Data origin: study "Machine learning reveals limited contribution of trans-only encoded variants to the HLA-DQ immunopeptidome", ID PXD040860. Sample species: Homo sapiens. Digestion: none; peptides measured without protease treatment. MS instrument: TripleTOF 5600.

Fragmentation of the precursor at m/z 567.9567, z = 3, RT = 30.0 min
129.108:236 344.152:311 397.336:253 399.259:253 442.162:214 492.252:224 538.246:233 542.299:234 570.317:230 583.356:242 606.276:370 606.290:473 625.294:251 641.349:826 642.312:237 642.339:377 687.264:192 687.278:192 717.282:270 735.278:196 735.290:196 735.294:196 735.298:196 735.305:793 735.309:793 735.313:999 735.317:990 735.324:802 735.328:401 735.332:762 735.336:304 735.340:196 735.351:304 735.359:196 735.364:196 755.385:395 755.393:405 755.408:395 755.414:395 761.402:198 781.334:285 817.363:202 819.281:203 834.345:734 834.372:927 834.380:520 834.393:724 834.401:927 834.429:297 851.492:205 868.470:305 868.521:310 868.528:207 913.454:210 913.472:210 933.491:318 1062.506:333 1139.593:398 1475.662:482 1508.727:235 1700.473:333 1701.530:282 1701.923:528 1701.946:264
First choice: IIDDLANLVENTDEK - secure, 99%
Formula: C72H120N18O29
Precursor mass error: +0.8 ppm
Matched intensity: 18%
Cleavages seen: 7 of 14
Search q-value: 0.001
From protein: Syntaxin-8 (STX8, Q9UNK0)
Taxon: Homo sapiens
Fragment ions:
b5: 570.32
y5: 606.28
b6: 641.35
y6: 735.32
b7: 755.39
y7-NH3: 817.36
y7: 834.38
b8: 868.47
y13: 1475.66